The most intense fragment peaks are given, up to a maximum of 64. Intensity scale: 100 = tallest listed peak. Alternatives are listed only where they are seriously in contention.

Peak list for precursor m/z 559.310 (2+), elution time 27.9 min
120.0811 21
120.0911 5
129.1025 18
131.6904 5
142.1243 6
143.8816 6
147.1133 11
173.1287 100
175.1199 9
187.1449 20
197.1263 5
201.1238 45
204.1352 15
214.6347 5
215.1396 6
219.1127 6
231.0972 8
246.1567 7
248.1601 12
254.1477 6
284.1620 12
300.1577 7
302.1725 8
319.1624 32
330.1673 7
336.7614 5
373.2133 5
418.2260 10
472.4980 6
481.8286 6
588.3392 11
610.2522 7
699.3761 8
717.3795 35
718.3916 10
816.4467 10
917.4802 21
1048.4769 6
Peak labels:
mz,ion
173.1287,a2
201.1238,b2
717.3795,y7
319.1624,y3
187.1449,internal LT-CO
129.1025,y1-H2O
204.1352,y2
284.1620,b3-H2O
147.1133,y1
588.3392,y6
418.2260,y4
816.4467,y8
302.1725,b3
699.3761,y7-H2O
300.1577,internal EGL
330.1673,internal TVE
215.1396,internal LT
Call: SLTVEGLVN[Deamidated]GK 0.99
Modifications: deamidation on N9
Theoretical neutral mass: 1116.6027 Da
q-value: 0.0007
Measured neutral mass: 1116.605 Da
Stretches of unproven order: S1-L2, G6-L7

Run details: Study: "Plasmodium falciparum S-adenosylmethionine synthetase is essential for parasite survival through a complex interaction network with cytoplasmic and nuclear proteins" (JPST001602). Conditions of this sample: organism: Plasmodium falciparum; strain: NF54; extract: streptavidin pull-down of biotinylated proteins; method: nanoLC-MS/MS Orbitrap Exploris 480 DDA positive mode. Digestion was done with trypsin. Spectra were acquired by HCD fragmentation.